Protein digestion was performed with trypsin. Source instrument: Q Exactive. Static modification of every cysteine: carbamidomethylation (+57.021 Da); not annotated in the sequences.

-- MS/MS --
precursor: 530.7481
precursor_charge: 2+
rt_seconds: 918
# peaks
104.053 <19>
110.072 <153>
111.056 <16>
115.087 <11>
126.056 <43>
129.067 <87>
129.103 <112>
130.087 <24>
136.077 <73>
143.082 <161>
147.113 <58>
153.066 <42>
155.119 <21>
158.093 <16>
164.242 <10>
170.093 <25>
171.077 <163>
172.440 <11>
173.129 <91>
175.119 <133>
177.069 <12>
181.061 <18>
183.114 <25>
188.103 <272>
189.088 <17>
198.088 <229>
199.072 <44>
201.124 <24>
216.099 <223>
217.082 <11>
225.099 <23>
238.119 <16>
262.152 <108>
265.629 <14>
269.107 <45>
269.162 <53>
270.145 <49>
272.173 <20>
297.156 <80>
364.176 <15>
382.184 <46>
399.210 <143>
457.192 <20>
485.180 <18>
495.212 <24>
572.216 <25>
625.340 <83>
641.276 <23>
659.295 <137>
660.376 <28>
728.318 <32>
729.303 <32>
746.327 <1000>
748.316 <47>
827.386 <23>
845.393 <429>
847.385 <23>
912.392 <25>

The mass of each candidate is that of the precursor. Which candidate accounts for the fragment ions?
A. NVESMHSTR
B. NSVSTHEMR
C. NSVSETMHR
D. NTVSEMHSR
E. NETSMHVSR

Choice D, NTVSEMHSR.

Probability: 99%
Ions assigned: 175.119 is y1+; 262.152 is y2+; 399.210 is y3+; 265.629 is y4++; 659.295 is y5+; 746.327 is y6+; 845.393 is y7+; 216.099 is b2+; 158.093 is y1-NH3+; 382.184 is y3-NH3+; 728.318 is y6-H2O+; 729.303 is y6-NH3+; 827.386 is y7-H2O+; 198.088 is b2-H2O+; 199.072 is b2-NH3+; 297.156 is b3-H2O+; 188.103 is a2+; 173.129 is internal TV-CO; 183.114 is internal TV-H2O; 189.088 is internal SE-CO; 201.124 is internal TV; 217.082 is internal SE; 225.099 is internal HS; 269.107 is internal MH; 485.180 is internal SEMH; 104.053 is immonium M; 110.072 is immonium H